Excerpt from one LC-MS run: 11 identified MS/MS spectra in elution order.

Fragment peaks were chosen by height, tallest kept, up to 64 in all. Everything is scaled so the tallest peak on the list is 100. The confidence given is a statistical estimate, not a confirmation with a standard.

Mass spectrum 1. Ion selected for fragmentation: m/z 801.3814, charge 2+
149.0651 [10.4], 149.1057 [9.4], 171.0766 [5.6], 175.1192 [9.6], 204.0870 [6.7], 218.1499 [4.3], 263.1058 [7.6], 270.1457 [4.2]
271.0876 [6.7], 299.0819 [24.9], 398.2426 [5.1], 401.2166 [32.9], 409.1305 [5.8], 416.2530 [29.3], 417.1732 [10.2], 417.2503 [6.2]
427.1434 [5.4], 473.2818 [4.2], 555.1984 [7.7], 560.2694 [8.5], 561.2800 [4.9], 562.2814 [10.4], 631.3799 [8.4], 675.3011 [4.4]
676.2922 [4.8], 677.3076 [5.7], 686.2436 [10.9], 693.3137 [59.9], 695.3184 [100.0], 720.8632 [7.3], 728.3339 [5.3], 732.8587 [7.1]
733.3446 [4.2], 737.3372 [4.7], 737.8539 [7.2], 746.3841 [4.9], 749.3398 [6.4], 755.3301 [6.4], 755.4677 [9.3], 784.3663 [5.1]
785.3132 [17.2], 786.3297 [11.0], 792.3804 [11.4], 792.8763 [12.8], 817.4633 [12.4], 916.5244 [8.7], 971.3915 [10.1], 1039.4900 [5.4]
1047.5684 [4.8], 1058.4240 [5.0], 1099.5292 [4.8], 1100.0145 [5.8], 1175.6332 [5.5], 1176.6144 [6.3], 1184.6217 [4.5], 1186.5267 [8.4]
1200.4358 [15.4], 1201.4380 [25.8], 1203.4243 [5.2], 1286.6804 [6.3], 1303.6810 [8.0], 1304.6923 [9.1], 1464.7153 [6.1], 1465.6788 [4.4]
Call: HC[+58.0055]QQMVWSKPTAK (prob. 0.90)
Protein match: Prosaposin (Psap, Q61207)
Fragment ions:
| m/z | ion |
|---|---|
| 218.1499 | y2 |
| 270.1457 | int PTA |
| 271.0876 | a2 |
| 299.0819 | b2 |
| 398.2426 | y4-H2O |
| 409.1305 | b3-H2O |
| 416.2530 | y4 |
| 417.2503 | y4 13C |
| 427.1434 | b3 |
| 555.1984 | b4 |
| 631.3799 | y6 |
| 686.2436 | b5 |
| 728.3339 | b12++ |
| 732.8587 | y12++ |
| 785.3132 | b6 |
| 786.3297 | b6 13C |
| 792.3804 | precursor-H2O++ |
| 792.8763 | precursor-NH3++ |
| 817.4633 | y7 |
| 916.5244 | y8 |
| 971.3915 | b7 |
| 1047.5684 | y9 |
| 1058.4240 | b8 |
| 1175.6332 | y10 |
| 1186.5267 | b9 |
| 1286.6804 | y11-NH3 |
| 1303.6810 | y11 |
| 1304.6923 | y11 13C |
| 1464.7153 | y12 |

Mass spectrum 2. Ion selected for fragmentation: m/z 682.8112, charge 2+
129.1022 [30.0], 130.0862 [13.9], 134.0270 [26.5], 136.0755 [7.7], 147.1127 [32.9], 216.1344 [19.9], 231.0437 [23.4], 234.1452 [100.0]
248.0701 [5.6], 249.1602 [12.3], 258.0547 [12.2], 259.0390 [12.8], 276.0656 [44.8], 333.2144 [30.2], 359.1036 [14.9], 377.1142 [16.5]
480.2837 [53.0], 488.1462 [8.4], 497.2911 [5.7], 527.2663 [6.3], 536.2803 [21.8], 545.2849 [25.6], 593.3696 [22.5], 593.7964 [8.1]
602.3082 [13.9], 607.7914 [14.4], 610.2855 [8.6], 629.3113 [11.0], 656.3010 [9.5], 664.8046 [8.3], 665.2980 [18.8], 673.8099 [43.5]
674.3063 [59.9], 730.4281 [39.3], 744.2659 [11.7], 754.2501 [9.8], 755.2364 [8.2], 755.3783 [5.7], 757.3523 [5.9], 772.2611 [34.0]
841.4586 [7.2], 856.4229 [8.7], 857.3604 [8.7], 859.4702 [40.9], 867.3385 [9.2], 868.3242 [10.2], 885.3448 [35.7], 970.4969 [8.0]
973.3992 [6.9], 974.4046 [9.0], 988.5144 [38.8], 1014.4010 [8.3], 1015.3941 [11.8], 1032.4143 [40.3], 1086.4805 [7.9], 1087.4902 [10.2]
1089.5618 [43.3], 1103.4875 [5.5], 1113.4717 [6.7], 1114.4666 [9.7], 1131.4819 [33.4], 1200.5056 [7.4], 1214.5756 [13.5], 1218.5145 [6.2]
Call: C[+58.0055]NTEEHIFVSK (prob. 0.90)
Protein match: Lysosome-associated membrane glycoprotein 1 (Lamp1, P11438)
Fragment ions:
| m/z | ion |
|---|---|
| 129.1022 | y1-H2O |
| 130.0862 | y1-NH3 |
| 134.0270 | a1 |
| 147.1127 | y1 |
| 216.1344 | y2-H2O |
| 234.1452 | y2 |
| 248.0701 | a2 |
| 258.0547 | b2-H2O |
| 259.0390 | b2-NH3 |
| 276.0656 | b2 |
| 333.2144 | y3 |
| 359.1036 | b3-H2O |
| 377.1142 | b3 |
| 480.2837 | y4 |
| 488.1462 | b4-H2O |
| 497.2911 | int HIFV |
| 527.2663 | int EHIF |
| 536.2803 | y9-H2O++ |
| 545.2849 | y9++ |
| 593.3696 | y5 |
| 593.7964 | y10-NH3++ |
| 602.3082 | y10++ |
| 673.8099 | precursor-H2O++ |
| 674.3063 | precursor-NH3++ |
| 730.4281 | y6 |
| 744.2659 | a6 |
| 754.2501 | b6-H2O |
| 755.2364 | b6-NH3 |
| 772.2611 | b6 |
| 841.4586 | y7-H2O |
| 857.3604 | a7 |
| 859.4702 | y7 |
| 867.3385 | b7-H2O |
| 868.3242 | b7-NH3 |
| 885.3448 | b7 |
| 970.4969 | y8-H2O |
| 988.5144 | y8 |
| 1014.4010 | b8-H2O |
| 1015.3941 | b8-NH3 |
| 1032.4143 | b8 |
| 1089.5618 | y9 |
| 1103.4875 | a9 |
| 1113.4717 | b9-H2O |
| 1131.4819 | b9 |
| 1200.5056 | b10-H2O |
| 1218.5145 | b10 |

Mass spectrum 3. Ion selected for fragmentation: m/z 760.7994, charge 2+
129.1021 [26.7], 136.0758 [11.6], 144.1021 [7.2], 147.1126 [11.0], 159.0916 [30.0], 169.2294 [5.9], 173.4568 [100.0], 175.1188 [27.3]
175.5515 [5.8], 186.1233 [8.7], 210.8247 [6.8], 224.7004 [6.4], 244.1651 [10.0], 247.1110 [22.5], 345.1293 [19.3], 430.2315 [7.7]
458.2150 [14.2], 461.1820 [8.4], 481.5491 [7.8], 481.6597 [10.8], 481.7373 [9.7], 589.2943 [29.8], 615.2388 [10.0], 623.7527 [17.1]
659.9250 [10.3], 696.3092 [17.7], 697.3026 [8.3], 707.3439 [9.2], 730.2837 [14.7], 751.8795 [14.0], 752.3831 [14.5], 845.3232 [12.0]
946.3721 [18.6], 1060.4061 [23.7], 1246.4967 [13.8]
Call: C[+58.0055]LWNTDGAHC[+58.0055]ER (prob. 0.90)
Protein match: Laminin subunit alpha-1 (Lama1, P19137)
Fragment ions:
| m/z | ion |
|---|---|
| 159.0916 | immonium W |
| 175.1188 | y1 |
| 247.1110 | a2 |
| 461.1820 | b3 |
| 615.2388 | y10-NH3++ |
| 623.7527 | y10++ |
| 730.2837 | y6 |
| 845.3232 | y7 |
| 946.3721 | y8 |
| 1060.4061 | y9 |
| 1246.4967 | y10 |

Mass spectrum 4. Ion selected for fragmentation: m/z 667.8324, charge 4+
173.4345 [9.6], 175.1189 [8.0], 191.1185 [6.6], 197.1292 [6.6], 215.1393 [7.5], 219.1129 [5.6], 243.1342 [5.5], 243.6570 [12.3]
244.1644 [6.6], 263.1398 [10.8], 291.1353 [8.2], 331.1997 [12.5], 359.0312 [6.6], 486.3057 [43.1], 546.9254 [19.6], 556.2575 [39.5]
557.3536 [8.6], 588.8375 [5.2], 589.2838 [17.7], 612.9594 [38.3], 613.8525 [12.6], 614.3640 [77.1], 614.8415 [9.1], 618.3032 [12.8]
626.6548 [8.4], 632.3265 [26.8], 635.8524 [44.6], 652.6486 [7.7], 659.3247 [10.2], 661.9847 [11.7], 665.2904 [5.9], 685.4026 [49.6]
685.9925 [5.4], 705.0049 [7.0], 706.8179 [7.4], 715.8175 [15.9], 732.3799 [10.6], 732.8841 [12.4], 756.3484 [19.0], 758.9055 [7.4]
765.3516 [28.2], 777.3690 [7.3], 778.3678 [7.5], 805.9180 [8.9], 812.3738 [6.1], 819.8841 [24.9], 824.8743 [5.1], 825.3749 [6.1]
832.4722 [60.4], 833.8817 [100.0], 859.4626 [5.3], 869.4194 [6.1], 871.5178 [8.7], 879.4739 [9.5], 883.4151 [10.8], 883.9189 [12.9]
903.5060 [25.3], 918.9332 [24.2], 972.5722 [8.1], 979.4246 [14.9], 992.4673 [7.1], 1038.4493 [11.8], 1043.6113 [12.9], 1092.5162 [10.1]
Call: C[+58.0055]TYRPVMEGPHTVHVAFAGAPITR (prob. 0.90)
Protein match: Filamin-C (Flnc, Q8VHX6)
Fragment ions:
| m/z | ion |
|---|---|
| 175.1189 | y1 |
| 191.1185 | int AF-CO |
| 197.1292 | int PV |
| 215.1393 | int IT |
| 219.1129 | int AF |
| 243.6570 | y4++ |
| 486.3057 | y4 |
| 556.2575 | b14+++ |
| 589.2838 | b15+++ |
| 612.9594 | b16+++ |
| 614.3640 | y6 |
| 661.9847 | b17+++ |
| 665.2904 | b11++ |
| 685.4026 | y7 |
| 706.8179 | b12-H2O++ |
| 715.8175 | b12++ |
| 756.3484 | b13-H2O++ |
| 765.3516 | b13++ |
| 778.3678 | b6 |
| 824.8743 | b14-H2O++ |
| 825.3749 | b14-NH3++ |
| 832.4722 | y8 |
| 833.8817 | b14++ |
| 883.4151 | b15++ |
| 883.9189 | b15++ 13C |
| 903.5060 | y9 |
| 918.9332 | b16++ |
| 992.4673 | b17++ |
| 1038.4493 | b8 |

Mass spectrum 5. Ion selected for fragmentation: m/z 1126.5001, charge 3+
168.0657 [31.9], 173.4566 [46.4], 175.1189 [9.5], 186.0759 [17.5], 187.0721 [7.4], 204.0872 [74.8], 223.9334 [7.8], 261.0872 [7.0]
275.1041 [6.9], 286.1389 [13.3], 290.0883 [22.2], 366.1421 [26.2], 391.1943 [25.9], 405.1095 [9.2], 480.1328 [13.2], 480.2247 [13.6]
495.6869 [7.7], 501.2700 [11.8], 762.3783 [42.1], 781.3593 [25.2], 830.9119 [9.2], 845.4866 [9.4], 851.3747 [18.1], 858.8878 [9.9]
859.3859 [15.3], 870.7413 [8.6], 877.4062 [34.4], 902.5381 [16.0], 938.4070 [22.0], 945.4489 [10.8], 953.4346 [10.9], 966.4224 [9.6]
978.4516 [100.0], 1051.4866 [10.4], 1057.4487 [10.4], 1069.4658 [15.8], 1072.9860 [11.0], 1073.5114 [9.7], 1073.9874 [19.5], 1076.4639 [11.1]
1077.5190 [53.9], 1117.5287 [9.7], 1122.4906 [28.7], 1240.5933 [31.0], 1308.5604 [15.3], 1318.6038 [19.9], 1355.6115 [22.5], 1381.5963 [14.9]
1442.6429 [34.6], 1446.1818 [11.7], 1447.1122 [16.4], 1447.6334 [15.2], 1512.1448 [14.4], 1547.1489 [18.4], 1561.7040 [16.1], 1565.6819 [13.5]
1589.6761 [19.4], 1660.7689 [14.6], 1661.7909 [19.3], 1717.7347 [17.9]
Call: IC[+58.0055]ENPVHSPSPVNEVQM[+15.9949]SDYVTDGNTVTDR (prob. 0.90)
Protein match: Tissue factor pathway inhibitor (Tfpi, O54819)
Fragment ions:
| m/z | ion |
|---|---|
| 175.1189 | y1 |
| 275.1041 | b2 |
| 391.1943 | y3 |
| 405.1095 | int C[+58.0055]EN |
| 762.3783 | y7 |
| 781.3593 | b14++ |
| 851.3747 | b7 |
| 877.4062 | y8 |
| 938.4070 | b8 |
| 978.4516 | y9 |
| 1069.4658 | b19++ |
| 1077.5190 | y10 |
| 1122.4906 | b10 |
| 1240.5933 | y11 |
| 1308.5604 | b23++ |
| 1318.6038 | b12 |
| 1355.6115 | y12 |
| 1442.6429 | y13 |
| 1561.7040 | b14 |
| 1589.6761 | y14 |
| 1660.7689 | b15 |
| 1661.7909 | b15 13C |
| 1717.7347 | y15 |

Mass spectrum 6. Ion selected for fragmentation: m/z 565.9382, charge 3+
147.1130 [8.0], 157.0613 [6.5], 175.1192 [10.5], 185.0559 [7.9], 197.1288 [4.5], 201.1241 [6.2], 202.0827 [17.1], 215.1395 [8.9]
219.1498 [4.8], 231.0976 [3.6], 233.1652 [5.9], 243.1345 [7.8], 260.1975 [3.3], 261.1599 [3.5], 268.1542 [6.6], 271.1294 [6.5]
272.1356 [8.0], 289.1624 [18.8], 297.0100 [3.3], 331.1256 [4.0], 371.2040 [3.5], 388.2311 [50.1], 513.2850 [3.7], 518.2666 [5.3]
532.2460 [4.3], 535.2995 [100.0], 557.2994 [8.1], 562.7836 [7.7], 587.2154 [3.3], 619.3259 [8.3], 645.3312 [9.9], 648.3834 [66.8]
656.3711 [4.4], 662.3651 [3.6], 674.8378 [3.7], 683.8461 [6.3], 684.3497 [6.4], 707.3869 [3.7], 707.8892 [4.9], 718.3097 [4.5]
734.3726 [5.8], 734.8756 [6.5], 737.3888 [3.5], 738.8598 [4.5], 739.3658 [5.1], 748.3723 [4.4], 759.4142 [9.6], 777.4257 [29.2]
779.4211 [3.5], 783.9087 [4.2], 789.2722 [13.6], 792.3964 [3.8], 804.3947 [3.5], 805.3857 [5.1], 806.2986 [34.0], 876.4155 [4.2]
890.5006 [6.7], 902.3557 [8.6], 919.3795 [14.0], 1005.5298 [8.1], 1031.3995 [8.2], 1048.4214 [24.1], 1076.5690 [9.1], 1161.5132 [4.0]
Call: SNEC[+58.0055]KADIELFVNR (prob. 0.90)
Protein match: Transmembrane 9 superfamily member 2 (Tm9sf2, P58021)
Fragment ions:
| m/z | ion |
|---|---|
| 175.1192 | y1 |
| 185.0559 | b2-NH3 |
| 202.0827 | b2 |
| 215.1395 | int IE-CO |
| 233.1652 | int LF-CO |
| 243.1345 | int IE |
| 261.1599 | int LF |
| 268.1542 | y4++ |
| 272.1356 | y2-NH3 |
| 289.1624 | y2 |
| 331.1256 | b3 |
| 371.2040 | y3-NH3 |
| 388.2311 | y3 |
| 535.2995 | y4 |
| 648.3834 | y5 |
| 674.8378 | y11-NH3++ |
| 738.8598 | y12-H2O++ |
| 739.3658 | y12-H2O++ 13C |
| 759.4142 | y6-H2O |
| 777.4257 | y6 |
| 789.2722 | b7-NH3 |
| 806.2986 | b7 |
| 902.3557 | b8-NH3 |
| 919.3795 | b8 |
| 1005.5298 | y8 |
| 1031.3995 | b9-NH3 |
| 1048.4214 | b9 |
| 1076.5690 | y9 |
| 1161.5132 | b10 |

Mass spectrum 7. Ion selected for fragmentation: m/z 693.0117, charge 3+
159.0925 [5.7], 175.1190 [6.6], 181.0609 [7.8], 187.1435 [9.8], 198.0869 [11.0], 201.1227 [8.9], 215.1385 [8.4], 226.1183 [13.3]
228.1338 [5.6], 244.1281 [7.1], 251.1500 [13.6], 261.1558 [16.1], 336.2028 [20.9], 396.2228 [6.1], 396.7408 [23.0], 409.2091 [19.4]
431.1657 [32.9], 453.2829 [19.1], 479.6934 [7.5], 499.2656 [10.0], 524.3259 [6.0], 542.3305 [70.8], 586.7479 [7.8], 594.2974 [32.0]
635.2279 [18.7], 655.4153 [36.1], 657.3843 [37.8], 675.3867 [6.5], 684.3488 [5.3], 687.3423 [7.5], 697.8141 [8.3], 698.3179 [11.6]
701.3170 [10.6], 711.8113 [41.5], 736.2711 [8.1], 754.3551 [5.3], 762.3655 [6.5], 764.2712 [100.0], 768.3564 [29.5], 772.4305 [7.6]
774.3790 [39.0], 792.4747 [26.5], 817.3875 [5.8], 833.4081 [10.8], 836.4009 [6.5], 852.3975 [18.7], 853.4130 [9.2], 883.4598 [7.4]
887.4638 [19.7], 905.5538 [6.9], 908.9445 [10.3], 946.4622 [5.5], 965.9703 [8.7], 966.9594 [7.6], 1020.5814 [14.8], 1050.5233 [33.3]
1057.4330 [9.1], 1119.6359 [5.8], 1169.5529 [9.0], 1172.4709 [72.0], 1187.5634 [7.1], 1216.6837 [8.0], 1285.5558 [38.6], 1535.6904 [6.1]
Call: C[+58.0055]RC[+58.0055]GVEPPVDIHLPALNK (prob. 0.90)
Protein match: Alpha-1B-glycoprotein (A1bg, Q19LI2)
Fragment ions:
| m/z | ion |
|---|---|
| 228.1338 | int LN |
| 244.1281 | y2-NH3 |
| 251.1500 | int IH |
| 261.1558 | y2 |
| 396.2228 | int PALN |
| 396.7408 | y7++ |
| 409.2091 | int PPVD |
| 431.1657 | b7++ |
| 453.2829 | y8++ |
| 479.6934 | b8++ |
| 542.3305 | y5 |
| 635.2279 | b5 |
| 655.4153 | y6 |
| 657.3843 | y12++ |
| 675.3867 | int PVDIHL |
| 687.3423 | precursor-NH3+++ |
| 711.8113 | b12++ |
| 736.2711 | a6 |
| 764.2712 | b6 |
| 768.3564 | b13++ |
| 792.4747 | y7 |
| 852.3975 | b15++ |
| 905.5538 | y8 |
| 908.9445 | b16++ |
| 965.9703 | b17++ |
| 1020.5814 | y9 |
| 1172.4709 | b10 |
| 1285.5558 | b11 |
| 1535.6904 | b13 |

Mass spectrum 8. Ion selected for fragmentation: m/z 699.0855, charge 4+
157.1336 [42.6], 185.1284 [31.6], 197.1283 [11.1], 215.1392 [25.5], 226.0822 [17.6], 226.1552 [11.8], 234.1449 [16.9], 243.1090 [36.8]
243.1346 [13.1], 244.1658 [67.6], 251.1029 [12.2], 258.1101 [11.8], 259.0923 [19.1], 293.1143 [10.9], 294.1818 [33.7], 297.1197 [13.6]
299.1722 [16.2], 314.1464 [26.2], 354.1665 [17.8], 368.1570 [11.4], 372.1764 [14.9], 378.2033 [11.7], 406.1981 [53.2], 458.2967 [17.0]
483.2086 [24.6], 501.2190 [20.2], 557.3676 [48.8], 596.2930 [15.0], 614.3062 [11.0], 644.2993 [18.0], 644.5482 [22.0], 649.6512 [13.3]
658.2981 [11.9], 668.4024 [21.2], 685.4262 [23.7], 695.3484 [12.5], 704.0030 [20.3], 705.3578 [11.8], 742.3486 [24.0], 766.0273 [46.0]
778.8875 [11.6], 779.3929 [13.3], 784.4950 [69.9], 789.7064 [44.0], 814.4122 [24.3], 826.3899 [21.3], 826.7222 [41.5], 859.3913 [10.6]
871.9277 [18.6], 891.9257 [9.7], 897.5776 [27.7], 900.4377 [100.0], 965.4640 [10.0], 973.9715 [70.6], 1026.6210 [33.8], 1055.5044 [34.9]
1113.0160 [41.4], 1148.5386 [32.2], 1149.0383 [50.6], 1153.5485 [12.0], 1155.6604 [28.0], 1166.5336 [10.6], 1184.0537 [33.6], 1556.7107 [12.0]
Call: LANQAADYFGDAFKQC[+58.0055]QYKDTLPK (prob. 0.90)
Protein match: Programmed cell death 6-interacting protein (Pdcd6ip, Q9WU78)
Fragment ions:
| m/z | ion |
|---|---|
| 157.1336 | a2 |
| 185.1284 | b2 |
| 197.1283 | int TL-H2O |
| 215.1392 | int TL |
| 226.1552 | y2-H2O |
| 243.1090 | int NQ |
| 244.1658 | y2 |
| 258.1101 | int AAD |
| 299.1722 | b3 |
| 314.1464 | int ANQ |
| 368.1570 | int YFG |
| 458.2967 | y4 |
| 649.6512 | y16+++ |
| 704.0030 | y17+++ |
| 705.3578 | y11++ |
| 742.3486 | y18+++ |
| 766.0273 | y19+++ |
| 778.8875 | y12++ |
| 779.3929 | y12++ 13C |
| 789.7064 | y20+++ |
| 814.4122 | y13++ |
| 871.9277 | y14++ |
| 891.9257 | y15-NH3++ |
| 900.4377 | y15++ |
| 973.9715 | y16++ |
| 1055.5044 | y17++ |
| 1113.0160 | y18++ |
| 1148.5386 | y19++ |
| 1149.0383 | y19++ 13C |
| 1153.5485 | y9 |
| 1184.0537 | y20++ |

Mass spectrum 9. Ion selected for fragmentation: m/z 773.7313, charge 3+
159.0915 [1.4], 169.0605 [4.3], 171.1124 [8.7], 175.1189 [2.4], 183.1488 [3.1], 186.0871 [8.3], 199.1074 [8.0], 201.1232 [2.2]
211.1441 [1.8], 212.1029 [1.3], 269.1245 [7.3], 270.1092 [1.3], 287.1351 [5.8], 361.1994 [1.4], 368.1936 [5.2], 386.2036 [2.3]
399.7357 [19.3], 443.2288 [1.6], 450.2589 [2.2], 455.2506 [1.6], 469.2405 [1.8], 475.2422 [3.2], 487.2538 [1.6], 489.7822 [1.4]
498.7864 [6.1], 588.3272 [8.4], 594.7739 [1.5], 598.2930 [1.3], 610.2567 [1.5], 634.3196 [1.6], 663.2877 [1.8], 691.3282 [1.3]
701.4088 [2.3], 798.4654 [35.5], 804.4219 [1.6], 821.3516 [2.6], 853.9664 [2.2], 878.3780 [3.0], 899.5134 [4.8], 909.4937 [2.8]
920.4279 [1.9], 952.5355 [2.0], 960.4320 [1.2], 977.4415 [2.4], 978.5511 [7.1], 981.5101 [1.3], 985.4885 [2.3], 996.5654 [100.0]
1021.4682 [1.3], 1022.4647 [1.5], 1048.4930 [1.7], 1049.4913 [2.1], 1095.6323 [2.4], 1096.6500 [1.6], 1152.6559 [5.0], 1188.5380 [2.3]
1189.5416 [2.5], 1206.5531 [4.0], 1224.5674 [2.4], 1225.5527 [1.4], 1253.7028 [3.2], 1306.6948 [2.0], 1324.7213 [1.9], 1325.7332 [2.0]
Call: GQTVTFTC[+58.0055]VATGVPTPIINWR (prob. 0.90)
Protein match: Basement membrane-specific heparan sulfate proteoglycan core protein (Hspg2, Q05793)
Fragment ions:
| m/z | ion |
|---|---|
| 159.0915 | immonium W |
| 169.0605 | b2-NH3 |
| 171.1124 | int VA |
| 175.1189 | y1 |
| 183.1488 | int PI-CO |
| 186.0871 | b2 |
| 199.1074 | int PT |
| 201.1232 | int TV |
| 211.1441 | int PI |
| 269.1245 | b3-H2O |
| 270.1092 | b3-NH3 |
| 287.1351 | b3 |
| 361.1994 | y2 |
| 368.1936 | b4-H2O |
| 386.2036 | b4 |
| 399.7357 | y6++ |
| 450.2589 | y7++ |
| 469.2405 | b5-H2O |
| 475.2422 | y3 |
| 487.2538 | b5 |
| 489.7822 | y8-H2O++ |
| 498.7864 | y8++ |
| 588.3272 | y4 |
| 634.3196 | b6 |
| 701.4088 | y5 |
| 798.4654 | y6 |
| 878.3780 | b8-H2O |
| 899.5134 | y7 |
| 977.4415 | b9-H2O |
| 978.5511 | y8-H2O |
| 996.5654 | y8 |
| 1095.6323 | y9 |
| 1096.6500 | y9 13C |
| 1152.6559 | y10 |
| 1206.5531 | b12-H2O |
| 1224.5674 | b12 |
| 1225.5527 | b12 13C |
| 1253.7028 | y11 |

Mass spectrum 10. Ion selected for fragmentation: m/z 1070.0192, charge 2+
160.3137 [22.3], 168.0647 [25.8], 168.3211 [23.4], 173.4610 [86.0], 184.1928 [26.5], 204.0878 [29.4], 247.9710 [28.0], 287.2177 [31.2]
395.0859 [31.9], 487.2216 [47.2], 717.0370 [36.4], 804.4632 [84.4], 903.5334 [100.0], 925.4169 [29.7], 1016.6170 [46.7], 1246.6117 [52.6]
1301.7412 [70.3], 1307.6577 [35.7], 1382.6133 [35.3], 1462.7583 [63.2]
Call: VSC[+58.0055]LDTC[+58.0055]GDLLVTLQSLSR (prob. 0.90)
Protein match: BOS complex subunit NOMO1 (Nomo1, Q6GQT9)
Fragment ions:
| m/z | ion |
|---|---|
| 804.4632 | y7 |
| 903.5334 | y8 |
| 1016.6170 | y9 |
| 1301.7412 | y12 |
| 1462.7583 | y13 |

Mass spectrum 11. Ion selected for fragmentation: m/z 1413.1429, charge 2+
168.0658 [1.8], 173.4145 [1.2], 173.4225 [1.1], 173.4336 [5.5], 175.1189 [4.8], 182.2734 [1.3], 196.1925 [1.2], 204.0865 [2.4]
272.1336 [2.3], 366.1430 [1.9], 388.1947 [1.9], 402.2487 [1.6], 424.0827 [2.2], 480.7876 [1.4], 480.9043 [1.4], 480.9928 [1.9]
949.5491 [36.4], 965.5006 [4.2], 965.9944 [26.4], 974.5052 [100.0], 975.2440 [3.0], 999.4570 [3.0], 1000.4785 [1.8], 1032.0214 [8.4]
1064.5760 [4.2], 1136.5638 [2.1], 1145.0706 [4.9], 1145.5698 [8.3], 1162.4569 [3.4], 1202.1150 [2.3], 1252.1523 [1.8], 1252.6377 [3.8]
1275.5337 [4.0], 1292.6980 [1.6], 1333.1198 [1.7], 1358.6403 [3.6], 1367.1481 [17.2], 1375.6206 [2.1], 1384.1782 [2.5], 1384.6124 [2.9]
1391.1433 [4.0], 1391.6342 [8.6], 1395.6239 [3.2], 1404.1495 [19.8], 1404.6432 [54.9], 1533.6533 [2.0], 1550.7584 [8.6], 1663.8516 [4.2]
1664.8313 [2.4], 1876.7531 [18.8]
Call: C[+58.0055]C[+58.0055]TLPEDQRLPC[+58.0055]VEDYLSAILNR (prob. 0.90)
Protein match: Albumin (Alb, P07724)
Fragment ions:
| m/z | ion |
|---|---|
| 175.1189 | y1 |
| 272.1336 | y2-NH3 |
| 402.2487 | y3 |
| 424.0827 | b3 |
| 949.5491 | y8 |
| 965.5006 | y16-H2O++ |
| 965.9944 | y16-NH3++ |
| 974.5052 | y16++ |
| 1032.0214 | y17++ |
| 1064.5760 | y9 |
| 1136.5638 | y19-NH3++ |
| 1145.0706 | y19++ |
| 1145.5698 | y19++ 13C |
| 1162.4569 | b9 |
| 1252.1523 | y21++ |
| 1252.6377 | y21++ 13C |
| 1275.5337 | b10 |
| 1292.6980 | y11 |
| 1404.1495 | precursor-H2O++ |
| 1404.6432 | precursor-NH3++ |
| 1550.7584 | y13 |
| 1663.8516 | y14 |
| 1664.8313 | y14 13C |
| 1876.7531 | b15 |

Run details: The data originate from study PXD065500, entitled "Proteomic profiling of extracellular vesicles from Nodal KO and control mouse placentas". Taxon: Mus musculus. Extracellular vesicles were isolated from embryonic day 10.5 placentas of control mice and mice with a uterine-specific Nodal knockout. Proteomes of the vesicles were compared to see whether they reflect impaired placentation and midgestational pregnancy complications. Sample details: material: placental extracellular vesicles; time: embryonic day 10.5; extract: size exclusion chromatography EVs, gel band. Cleaved with trypsin. The data come from Orbitrap Fusion.